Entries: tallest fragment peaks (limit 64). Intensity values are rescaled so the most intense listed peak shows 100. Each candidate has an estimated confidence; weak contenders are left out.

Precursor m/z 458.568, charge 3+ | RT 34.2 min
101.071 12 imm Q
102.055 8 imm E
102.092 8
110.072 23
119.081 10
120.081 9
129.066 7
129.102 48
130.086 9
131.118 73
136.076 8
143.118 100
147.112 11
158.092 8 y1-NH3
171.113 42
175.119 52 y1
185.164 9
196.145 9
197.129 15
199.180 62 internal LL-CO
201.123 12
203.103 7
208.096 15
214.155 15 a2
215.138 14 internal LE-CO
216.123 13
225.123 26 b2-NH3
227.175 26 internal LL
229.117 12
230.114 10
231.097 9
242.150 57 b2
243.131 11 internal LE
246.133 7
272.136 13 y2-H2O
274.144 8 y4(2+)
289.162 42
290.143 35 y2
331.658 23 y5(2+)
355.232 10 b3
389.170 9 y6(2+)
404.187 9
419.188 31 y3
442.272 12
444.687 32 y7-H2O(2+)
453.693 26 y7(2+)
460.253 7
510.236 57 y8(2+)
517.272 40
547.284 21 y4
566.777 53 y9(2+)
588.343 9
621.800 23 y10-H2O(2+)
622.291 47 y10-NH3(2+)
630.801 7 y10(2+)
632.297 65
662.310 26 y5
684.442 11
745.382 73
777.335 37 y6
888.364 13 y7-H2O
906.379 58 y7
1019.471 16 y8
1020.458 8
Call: LQLLEDDKEN[Deamidated]R (prob. 99%)
Modifications: deamidation on N10 | Matched intensity: 53% | Cleavages seen: 10 of 10 | Protein: Poly [ADP-ribose] polymerase 1 (PARP1, P09874) | Residues: 572-582 | Measured neutral mass: 1372.682 Da | Residues whose order the peaks leave open: none

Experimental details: Organism(s): Homo sapiens. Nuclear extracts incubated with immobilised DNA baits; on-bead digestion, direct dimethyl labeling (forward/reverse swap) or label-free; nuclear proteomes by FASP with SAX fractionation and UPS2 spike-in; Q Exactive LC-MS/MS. The sample: method: label-free. Proteins were cut into peptides with trypsin. Fragmentation by HCD.